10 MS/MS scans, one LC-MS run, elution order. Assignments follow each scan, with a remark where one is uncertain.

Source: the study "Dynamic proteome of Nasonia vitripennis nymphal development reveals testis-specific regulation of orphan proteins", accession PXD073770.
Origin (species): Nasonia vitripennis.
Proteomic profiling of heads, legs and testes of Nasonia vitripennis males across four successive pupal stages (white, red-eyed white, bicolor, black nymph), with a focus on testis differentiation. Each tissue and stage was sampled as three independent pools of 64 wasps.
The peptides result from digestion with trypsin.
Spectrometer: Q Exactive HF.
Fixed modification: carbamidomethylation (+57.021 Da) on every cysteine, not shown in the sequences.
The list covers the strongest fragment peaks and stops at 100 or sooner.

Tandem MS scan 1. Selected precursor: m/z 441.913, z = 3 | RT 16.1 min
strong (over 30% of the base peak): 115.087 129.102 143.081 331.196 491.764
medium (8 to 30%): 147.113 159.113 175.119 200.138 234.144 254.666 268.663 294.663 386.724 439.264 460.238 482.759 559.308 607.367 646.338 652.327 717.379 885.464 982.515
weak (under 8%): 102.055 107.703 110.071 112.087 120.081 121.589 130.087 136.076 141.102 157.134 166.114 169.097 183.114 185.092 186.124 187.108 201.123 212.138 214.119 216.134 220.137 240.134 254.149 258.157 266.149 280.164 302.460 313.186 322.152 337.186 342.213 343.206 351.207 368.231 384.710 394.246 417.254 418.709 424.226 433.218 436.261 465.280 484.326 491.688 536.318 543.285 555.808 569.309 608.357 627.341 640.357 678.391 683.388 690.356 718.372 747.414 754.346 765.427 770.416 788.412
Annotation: none made
Assignment: unidentified

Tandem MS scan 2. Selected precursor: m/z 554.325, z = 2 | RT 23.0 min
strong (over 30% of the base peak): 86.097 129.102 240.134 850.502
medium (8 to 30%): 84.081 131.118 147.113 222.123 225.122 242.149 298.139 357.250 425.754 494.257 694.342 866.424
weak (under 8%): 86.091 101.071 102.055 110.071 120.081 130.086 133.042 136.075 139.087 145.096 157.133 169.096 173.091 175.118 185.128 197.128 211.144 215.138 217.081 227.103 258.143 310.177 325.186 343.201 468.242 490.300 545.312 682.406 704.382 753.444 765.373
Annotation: none made
Assignment: no reliable match

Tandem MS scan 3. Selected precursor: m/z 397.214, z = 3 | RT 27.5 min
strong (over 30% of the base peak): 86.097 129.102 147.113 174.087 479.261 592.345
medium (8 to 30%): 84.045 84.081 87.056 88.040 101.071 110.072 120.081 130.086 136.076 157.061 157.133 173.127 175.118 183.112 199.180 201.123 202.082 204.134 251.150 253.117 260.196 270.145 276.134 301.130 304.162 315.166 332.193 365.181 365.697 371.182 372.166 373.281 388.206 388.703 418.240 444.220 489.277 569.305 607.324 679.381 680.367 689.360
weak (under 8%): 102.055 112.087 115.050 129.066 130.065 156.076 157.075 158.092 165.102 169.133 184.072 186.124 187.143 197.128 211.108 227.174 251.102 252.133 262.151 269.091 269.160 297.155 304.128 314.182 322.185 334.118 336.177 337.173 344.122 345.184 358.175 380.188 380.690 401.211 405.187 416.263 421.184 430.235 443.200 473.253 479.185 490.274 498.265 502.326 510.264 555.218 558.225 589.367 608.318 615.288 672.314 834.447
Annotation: none made
Assignment: unidentified
Some peaks fit a peptide that may have been co-isolated: NSLFQGK/2 at m/z 397.21, with y1 147.113, b2 202.082, y2 204.134, b3 315.166, y3 332.193, y4 479.261, y5 592.345, y6 679.381

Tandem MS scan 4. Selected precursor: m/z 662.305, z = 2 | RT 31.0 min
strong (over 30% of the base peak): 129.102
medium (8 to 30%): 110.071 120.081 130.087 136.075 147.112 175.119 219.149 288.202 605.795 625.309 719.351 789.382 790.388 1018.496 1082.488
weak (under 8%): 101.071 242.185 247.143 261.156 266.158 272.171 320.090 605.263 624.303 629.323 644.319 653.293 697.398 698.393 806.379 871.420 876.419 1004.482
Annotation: none made
Assignment: unassigned

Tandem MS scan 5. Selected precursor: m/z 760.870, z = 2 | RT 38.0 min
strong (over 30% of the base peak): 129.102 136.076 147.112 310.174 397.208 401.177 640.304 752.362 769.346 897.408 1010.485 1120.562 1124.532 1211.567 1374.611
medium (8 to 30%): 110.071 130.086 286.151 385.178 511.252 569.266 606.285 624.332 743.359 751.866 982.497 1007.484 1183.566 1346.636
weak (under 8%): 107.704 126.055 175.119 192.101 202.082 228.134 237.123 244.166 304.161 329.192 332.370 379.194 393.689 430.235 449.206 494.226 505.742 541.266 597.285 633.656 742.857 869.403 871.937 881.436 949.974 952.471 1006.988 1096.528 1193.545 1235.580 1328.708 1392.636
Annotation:
147.112  y1
310.174  y2
624.332  y5
1392.636  y11
897.408  b7
449.206  b7^2+
1211.567  b10
606.285  b10^2+
1374.611  b11
129.102  y1-18
130.086  y1-17
1193.545  b10-18
597.285  b10-18^2+
1183.566  a10
1346.636  a11
751.866  prec-18^2+
752.362  prec-17^2+
228.134  internal QV
110.071  immonium H
136.076  immonium Y
Assignment: KLEEEMHSQVYK (prob. 0.35) or something unlisted (prob. 0.65)

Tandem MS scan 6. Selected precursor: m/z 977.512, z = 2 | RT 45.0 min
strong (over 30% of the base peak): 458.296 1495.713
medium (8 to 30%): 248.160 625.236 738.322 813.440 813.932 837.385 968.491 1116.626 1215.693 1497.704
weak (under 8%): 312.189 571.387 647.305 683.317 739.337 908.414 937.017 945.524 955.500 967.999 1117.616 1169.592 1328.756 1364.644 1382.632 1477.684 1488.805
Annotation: none made
Assignment: no reliable match
Some peaks fit a peptide that may have been co-isolated: TPEHCIVATNTSAIPITK/2 at m/z 977.01, with y2 248.160, y4 458.296, b5 625.236, b6 738.322, y11 1116.626, y12 1215.693, b13 1382.632, y14 1488.805, b14 1495.713

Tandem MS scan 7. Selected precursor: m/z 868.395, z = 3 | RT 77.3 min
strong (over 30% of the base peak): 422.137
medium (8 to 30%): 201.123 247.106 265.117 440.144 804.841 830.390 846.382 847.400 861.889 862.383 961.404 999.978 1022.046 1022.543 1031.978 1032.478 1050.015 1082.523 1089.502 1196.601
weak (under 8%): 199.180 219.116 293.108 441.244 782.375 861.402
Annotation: none made
Assignment: not identified

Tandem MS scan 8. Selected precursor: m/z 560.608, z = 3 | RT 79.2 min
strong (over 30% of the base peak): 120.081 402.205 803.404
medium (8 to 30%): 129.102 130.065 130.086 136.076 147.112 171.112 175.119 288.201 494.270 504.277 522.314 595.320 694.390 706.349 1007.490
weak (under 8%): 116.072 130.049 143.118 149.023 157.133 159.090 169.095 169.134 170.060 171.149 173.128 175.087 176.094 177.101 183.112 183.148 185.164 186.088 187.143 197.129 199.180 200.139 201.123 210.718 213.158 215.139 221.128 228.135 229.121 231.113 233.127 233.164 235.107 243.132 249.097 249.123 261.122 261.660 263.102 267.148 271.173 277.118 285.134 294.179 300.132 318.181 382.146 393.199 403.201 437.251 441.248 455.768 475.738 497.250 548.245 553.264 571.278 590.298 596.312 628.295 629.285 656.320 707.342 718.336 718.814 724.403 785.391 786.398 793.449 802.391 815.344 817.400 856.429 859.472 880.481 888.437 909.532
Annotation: none made
Assignment: none found

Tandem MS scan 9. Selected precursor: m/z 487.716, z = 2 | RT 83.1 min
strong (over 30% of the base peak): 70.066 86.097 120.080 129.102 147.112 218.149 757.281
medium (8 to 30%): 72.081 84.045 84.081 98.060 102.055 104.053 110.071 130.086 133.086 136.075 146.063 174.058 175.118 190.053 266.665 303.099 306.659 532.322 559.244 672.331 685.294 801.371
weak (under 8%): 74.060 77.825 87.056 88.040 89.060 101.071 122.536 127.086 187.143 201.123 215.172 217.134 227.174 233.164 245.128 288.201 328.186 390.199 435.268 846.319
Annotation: none made
Assignment: not identified

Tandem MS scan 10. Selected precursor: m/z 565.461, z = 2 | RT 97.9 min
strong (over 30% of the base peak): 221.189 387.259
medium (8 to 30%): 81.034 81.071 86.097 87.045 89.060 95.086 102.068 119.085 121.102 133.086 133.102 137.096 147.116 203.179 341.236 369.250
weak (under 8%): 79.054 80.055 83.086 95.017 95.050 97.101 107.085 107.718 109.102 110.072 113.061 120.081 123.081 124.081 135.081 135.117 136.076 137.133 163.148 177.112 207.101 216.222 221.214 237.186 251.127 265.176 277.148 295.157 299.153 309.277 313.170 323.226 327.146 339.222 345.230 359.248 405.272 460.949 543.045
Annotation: none made
Assignment: no peptide assigned